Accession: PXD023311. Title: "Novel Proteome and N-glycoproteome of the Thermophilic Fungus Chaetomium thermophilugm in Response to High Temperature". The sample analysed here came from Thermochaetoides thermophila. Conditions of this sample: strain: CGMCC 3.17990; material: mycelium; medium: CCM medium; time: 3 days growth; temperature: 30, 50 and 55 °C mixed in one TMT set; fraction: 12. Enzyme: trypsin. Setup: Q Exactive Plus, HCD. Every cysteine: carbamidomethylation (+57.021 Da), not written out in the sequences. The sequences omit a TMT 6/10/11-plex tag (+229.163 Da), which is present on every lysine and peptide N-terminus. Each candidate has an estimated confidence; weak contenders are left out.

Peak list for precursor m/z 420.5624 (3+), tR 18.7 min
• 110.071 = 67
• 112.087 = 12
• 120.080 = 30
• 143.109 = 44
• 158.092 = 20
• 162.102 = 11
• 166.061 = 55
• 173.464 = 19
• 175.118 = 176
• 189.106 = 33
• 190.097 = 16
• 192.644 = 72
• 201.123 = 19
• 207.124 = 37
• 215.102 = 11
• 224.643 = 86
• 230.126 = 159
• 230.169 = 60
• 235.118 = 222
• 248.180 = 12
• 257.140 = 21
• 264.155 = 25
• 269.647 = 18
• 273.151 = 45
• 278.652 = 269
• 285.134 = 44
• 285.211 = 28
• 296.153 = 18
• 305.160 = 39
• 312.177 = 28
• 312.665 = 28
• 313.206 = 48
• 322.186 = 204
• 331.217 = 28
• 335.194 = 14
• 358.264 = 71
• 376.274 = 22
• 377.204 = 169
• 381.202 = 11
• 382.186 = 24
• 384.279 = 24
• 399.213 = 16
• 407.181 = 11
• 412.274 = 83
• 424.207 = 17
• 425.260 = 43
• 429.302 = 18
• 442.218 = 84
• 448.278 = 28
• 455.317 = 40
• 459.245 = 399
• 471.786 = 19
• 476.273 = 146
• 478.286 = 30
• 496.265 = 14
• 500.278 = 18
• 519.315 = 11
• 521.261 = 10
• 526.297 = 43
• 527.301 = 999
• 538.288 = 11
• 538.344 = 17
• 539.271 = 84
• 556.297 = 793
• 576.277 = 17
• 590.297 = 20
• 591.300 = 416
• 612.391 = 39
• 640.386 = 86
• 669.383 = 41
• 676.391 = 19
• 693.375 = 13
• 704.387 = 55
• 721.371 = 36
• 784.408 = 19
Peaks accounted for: y1 at 175.118, y2 at 322.186, y3 at 459.245, y3^2+ at 230.126, y4 at 556.297, y4^2+ at 278.652, y5 at 669.383, y5^2+ at 335.194, y6 at 784.408, b1 at 377.204, b2 at 476.273, b3 at 591.300, b4 at 704.387, y1-17 at 158.092, y2-17 at 305.160, y3-17 at 442.218, y4-18 at 538.288, y4-17 at 539.271, b2-64 at 412.274, b3-64 at 527.301, b4-64 at 640.386, a2 at 448.278, a4 at 676.391, int. PH-28 at 207.124, int. VD at 215.102, int. PH at 235.118, int. HF-28 at 257.140, int. HF at 285.134, int. PHF at 382.186, immonium H at 110.071, immonium R-17 at 112.087, immonium F at 120.080, intact tag at 230.169
Leading candidate: M[Oxidation]VDIPHFR (confidence 0.99)
Calculated monoisotopic mass: 1258.6695 Da
Error: -3.3 ppm
Matched intensity: 80%
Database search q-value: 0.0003
From protein: Zinc finger domain-containing protein (CTHT_0005220, G0RY32)